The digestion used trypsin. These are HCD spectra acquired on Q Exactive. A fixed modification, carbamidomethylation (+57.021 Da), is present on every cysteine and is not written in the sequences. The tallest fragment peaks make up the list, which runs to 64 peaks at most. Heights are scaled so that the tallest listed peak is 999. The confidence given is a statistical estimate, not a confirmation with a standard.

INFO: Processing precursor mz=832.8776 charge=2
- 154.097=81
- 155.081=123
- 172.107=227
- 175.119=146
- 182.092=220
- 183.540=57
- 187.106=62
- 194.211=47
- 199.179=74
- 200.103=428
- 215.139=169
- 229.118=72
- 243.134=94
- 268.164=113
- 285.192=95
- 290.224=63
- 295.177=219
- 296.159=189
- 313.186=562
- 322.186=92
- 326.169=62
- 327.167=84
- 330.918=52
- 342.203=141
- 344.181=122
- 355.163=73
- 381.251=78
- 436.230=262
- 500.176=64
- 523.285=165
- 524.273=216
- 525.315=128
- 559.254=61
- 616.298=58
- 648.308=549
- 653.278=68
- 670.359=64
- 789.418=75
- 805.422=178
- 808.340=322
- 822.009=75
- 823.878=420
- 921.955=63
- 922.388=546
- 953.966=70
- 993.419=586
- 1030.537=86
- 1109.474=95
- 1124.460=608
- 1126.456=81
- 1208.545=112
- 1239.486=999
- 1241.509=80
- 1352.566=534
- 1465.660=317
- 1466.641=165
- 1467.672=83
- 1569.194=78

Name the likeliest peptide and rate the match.
QALLDMANCPDNFR
Conf.: 99%

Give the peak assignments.
172.107 = a2, 175.119 = y1, 182.092 = b2-H2O, 200.103 = b2, 229.118 = LD internal, 285.192 = a3, 295.177 = b3-H2O, 296.159 = b3-NH3, 313.186 = b3, 322.186 = y2, 342.203 = LLD internal, 436.230 = y3, 523.285 = b5-H2O, 524.273 = b5-NH3, 648.308 = y5, 808.340 = y6, 823.878 = parent-H2O^2, 922.388 = y7, 993.419 = y8, 1124.460 = y9, 1239.486 = y10, 1352.566 = y11, 1465.660 = y12

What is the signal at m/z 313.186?
m/z 313.186 is b3: the first 3 residues (QAL), charge 1+.

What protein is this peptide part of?
Uncharacterized protein aq_591 (aq_591, O66853), residues 286 to 299.

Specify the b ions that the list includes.
b2 and b3.